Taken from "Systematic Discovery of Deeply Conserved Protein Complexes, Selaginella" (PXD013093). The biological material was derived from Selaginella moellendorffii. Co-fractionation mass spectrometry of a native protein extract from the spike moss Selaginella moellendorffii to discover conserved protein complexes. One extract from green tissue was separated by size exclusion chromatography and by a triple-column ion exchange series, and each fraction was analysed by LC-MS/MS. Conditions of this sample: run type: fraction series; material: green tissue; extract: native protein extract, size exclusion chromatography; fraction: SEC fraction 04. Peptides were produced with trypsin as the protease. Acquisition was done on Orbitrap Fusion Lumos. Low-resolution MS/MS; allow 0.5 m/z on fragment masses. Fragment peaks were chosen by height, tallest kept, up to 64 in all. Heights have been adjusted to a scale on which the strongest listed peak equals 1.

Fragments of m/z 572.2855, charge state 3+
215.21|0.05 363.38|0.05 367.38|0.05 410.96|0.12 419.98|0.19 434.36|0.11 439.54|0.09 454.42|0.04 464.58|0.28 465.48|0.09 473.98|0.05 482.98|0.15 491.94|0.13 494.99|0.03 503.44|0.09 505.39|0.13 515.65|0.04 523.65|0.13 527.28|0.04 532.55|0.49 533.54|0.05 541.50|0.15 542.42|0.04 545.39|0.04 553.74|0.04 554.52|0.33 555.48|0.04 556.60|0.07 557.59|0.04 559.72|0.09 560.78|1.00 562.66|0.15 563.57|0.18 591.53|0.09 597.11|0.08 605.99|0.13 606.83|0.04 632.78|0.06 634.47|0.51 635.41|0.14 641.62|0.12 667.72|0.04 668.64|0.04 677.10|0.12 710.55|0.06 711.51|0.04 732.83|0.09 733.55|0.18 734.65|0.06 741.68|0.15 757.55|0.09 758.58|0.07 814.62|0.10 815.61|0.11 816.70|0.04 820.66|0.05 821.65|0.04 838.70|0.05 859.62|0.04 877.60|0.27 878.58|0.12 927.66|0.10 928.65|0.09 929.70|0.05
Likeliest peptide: QMHVTLQGSVEAAESK, very strong
Modifications: none; Chemical formula: C71H119N21O26S; Monoisotopic mass: 1713.8356 Da; Precursor mass error: -0.5 ppm; Matched intensity: 48%; Cleavages seen: 9 of 15; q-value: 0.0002; Observed mass: 1713.835 Da
Peak identities:
363.38: y3
434.36: y4
505.39: y5
634.47: y6
733.55: y7
367.38: y7^2+
410.96: y8^2+
877.60: y9
503.44: y10^2+
710.55: b6
838.70: b7
419.98: b7^2+
491.94: b9^2+
541.50: b10^2+
605.99: b11^2+
641.62: b12^2+
677.10: b13^2+
741.68: b14^2+
482.98: b9-H2O^2+
532.55: b10-H2O^2+
439.54: y9^2+ or b8-H2O^2+
635.41: y6 M+1
711.51: b6 M+1
734.65: y7 M+1
878.58: y9 M+1